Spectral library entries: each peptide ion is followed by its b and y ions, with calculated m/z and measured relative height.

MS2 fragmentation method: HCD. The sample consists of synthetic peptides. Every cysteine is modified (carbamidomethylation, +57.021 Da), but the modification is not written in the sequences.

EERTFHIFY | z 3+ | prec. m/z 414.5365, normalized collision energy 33
#1 182.081/885 <y1>
#2 329.150/98 <y2>
#3 400.688/853 <b6++>
#4 415.194/82 <b3>
#5 457.230/82 <b7++>
#6 516.241/66 <b4>
#7 663.310/639 <b5>
#8 800.369/1000 <b6>
#9 913.453/33 <b7>

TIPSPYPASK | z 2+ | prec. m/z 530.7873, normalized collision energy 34
#1 147.113/50 <y1>
#2 215.139/130 <b2>
#3 234.145/80 <y2>
#4 305.182/20 <y3>
#5 331.679/250 <y6++>
#6 375.195/50 <y7++>
#7 402.235/900 <y4>
#8 423.721/250 <y8++>
#9 565.298/120 <y5>
#10 662.351/1000 <y6>
#11 749.383/350 <y7>
#12 846.436/500 <y8>

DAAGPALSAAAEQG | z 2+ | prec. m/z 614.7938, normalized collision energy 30
#1 187.071/1000 <b2>
#2 204.098/630 <y2>
#3 258.108/410 <b3>
#4 315.130/310 <b4>
#5 333.140/110 <y3>
#6 404.178/60 <y4>
#7 412.183/80 <b5>
#8 475.215/60 <y5>
#9 483.220/180 <b6>
#10 546.252/40 <y6>
#11 596.304/290 <b7>
#12 633.284/80 <y7>
#13 683.336/70 <b8>
#14 746.368/40 <y8>
#15 754.373/90 <b9>
#16 825.410/240 <b10>
#17 896.447/220 <b11>
#18 914.458/70 <y10>
#19 971.479/30 <y11>
#20 1025.490/50 <b12>

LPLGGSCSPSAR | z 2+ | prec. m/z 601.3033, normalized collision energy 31
#1 175.119/80 <y1>
#2 211.144/400 <b2>
#3 324.228/40 <b3>
#4 381.250/40 <b4>
#5 430.241/70 <y4>
#6 496.235/70 <y10++>
#7 517.273/60 <y5>
#8 544.761/1000 <y11++>
#9 677.304/90 <y6>
#10 764.336/80 <y7>
#11 821.357/160 <y8>
#12 878.378/800 <y9>
#13 991.463/420 <y10>
#14 1088.515/70 <y11>

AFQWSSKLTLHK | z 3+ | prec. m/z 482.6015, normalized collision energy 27
#1 147.113/104 <y1>
#2 219.113/299 <b2>
#3 284.172/78 <y2>
#4 347.171/91 <b3>
#5 397.256/39 <y3>
#6 413.761/39 <y7++>
#7 457.277/169 <y8++>
#8 498.303/104 <y4>
#9 550.317/766 <y9++>
#10 611.388/91 <y5>
#11 614.346/1000 <y10++>
#12 687.880/480 <y11++>
#13 739.482/26 <y6>
#14 826.515/52 <y7>
#15 913.547/143 <y8>
#16 1099.626/39 <y9>

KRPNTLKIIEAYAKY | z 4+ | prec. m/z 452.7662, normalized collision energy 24
#1 182.081/1000 <y1>
#2 272.642/500 <y4++>
#3 308.160/167 <y5++>
#4 310.176/333 <y2>
#5 355.569/333 <b9+++>
#6 381.213/1000 <y3>
#7 398.584/333 <b10+++>
#8 419.767/167 <b7++>
#9 422.263/500 <b11+++>
#10 476.309/333 <b8++>
#11 508.620/167 <y13+++>
#12 532.851/167 <b9++>
#13 544.277/1000 <y4>
#14 560.654/167 <y14+++>
#15 597.372/333 <b10++>
#16 615.314/833 <y5>
#17 632.890/500 <b11++>
#18 714.422/167 <b12++>
#19 744.356/333 <y6>
#20 749.941/333 <b13++>

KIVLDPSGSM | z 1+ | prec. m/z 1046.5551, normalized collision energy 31
#1 237.090/20 <y2>
#2 242.186/60 <b2>
#3 294.112/40 <y3>
#4 341.255/110 <b3>
#5 381.144/30 <y4>
#6 454.339/180 <b4>
#7 478.197/790 <y5>
#8 569.366/1000 <b5>
#9 593.224/170 <y6>
#10 706.308/60 <y7>
#11 753.451/30 <b7>
#12 805.376/30 <y8>
#13 810.472/60 <b8>
#14 897.504/110 <b9>

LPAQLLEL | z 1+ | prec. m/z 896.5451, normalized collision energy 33
#1 211.144/80 <b2>
#2 261.145/10 <y2>
#3 282.181/80 <b3>
#4 374.229/20 <y3>
#5 410.240/1000 <b4>
#6 523.324/660 <b5>
#7 636.408/190 <b6>
#8 765.451/170 <b7>
#9 783.461/70 <y7>

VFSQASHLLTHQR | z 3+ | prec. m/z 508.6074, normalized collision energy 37
#1 175.119/270 <y1>
#2 220.622/20 <y3++>
#3 247.144/220 <b2>
#4 303.178/200 <y2>
#5 334.176/20 <b3>
#6 384.230/20 <y6++>
#7 440.236/310 <y3>
#8 452.759/370 <y7++>
#9 496.275/210 <y8++>
#10 531.794/310 <y9++>
#11 541.284/740 <y4>
#12 595.823/80 <y10++>
#13 639.339/770 <y11++>
#14 654.368/1000 <y5>
#15 712.873/310 <y12++>
#16 767.452/840 <y6>
#17 904.511/370 <y7>
#18 991.543/380 <y8>
#19 1062.580/390 <y9>
#20 1190.639/40 <y10>

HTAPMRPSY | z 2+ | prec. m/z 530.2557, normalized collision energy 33
#1 182.081/20 <y1>
#2 239.114/570 <b2>
#3 269.113/10 <y2>
#4 310.151/60 <b3>
#5 347.676/20 <b6++>
#6 366.166/100 <y3>
#7 375.684/60 <y6++>
#8 439.719/140 <b8++>
#9 522.267/30 <y4>
#10 653.308/30 <y5>
#11 694.345/20 <b6>
#12 750.360/680 <y6>
#13 821.397/1000 <y7>
#14 878.430/70 <b8>
#15 922.445/920 <y8>

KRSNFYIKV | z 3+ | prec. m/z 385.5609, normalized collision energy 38
#1 118.086/400 <y1>
#2 246.181/1000 <y2>
#3 285.203/120 <b2>
#4 359.265/160 <y3>
#5 372.235/160 <b3>
#6 486.278/400 <b4>
#7 633.347/360 <b5>
#8 796.410/320 <b6>